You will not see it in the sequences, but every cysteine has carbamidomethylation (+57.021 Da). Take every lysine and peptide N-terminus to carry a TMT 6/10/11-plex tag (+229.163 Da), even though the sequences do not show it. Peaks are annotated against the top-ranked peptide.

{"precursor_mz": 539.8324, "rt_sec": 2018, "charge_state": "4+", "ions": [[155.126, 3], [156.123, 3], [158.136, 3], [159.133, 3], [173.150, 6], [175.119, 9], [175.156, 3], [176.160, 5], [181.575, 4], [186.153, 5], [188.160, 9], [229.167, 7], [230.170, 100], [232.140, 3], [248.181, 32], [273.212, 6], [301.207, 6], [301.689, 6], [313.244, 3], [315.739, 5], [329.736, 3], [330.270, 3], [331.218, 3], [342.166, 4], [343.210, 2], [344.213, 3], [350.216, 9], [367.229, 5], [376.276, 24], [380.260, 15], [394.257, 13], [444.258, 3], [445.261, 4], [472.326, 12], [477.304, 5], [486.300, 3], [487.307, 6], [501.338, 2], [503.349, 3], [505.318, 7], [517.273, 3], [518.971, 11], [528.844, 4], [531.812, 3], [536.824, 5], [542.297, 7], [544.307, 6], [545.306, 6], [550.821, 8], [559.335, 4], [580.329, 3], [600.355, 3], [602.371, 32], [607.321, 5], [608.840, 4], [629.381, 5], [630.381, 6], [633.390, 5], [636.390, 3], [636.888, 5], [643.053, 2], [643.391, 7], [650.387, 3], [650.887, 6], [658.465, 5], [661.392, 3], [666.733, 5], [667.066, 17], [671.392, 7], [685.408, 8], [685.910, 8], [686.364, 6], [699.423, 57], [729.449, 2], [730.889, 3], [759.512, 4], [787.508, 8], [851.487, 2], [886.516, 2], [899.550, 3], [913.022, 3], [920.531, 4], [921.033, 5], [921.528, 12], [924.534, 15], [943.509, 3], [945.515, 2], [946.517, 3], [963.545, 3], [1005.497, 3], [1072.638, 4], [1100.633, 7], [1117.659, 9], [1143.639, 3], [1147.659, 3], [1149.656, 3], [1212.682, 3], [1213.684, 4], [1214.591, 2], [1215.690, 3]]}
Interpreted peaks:
376.276 → y1+ +K
505.318 → y2+ +E
602.371 → y3+ +P
301.689 → y3++
699.423 → y4+ +P
350.216 → y4++
528.844 → y5++ +K
636.888 → y7++ +SE
685.408 → y8++ +P
343.210 → y8++++
301.207 → b1+ +A
658.465 → b2+ +K
329.736 → b2++
787.508 → b3+ +E
394.257 → b3++
486.300 → b5++ +PS
1100.633 → b6+ +E
550.821 → b6++
729.449 → b7++ +K
487.307 → y2-H2O+
273.212 → a1+
759.512 → a3+
1072.638 → a6+
671.392 → KEPS internal
230.170 → cleaved tag
685.910 → y8++ M+1
Proposed sequence: AKEPSEKPPEK, firm
Mods: only the fixed ones | Formula: C86[13C]16H170N18[15N]4O27 | Monoisotopic mass: 2155.3024 Da | Precursor error: -0.9 ppm | Matched intensity: 47% | Protein: Microtubule-associated protein 1A (Map1a, Q9QYR6) | Residues: 363-373 | Stretches of unproven order: none

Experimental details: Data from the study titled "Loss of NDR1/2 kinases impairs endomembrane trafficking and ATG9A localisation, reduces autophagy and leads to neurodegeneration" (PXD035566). The analysed material came from Mus musculus. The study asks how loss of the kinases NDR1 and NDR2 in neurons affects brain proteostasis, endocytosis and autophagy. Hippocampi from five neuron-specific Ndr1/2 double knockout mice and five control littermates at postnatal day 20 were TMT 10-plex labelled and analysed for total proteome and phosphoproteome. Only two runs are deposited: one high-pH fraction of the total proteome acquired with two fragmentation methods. Hippocampus lysis, trypsin digestion, TMT 10-plex labelling, pooling, C18 cleanup, sequential TiO2/Fe-NTA phosphoenrichment (flow-through for total proteome), high-pH reversed-phase fractionation; DDA on Orbitrap Eclipse with HCD MS2 or SPS MS3. Recorded for this sample: strain: C57BL/6J background; material: hippocampus; time: postnatal day 20; extract: total proteome (phospho-enrichment flow-through), high-pH reversed-phase fraction; tmt mix: 5 control and 5 Ndr1/2 double knockout hippocampi; fraction: high-pH fraction 4. The digestion used trypsin. Precursors were fragmented using HCD; instrument: Orbitrap Eclipse.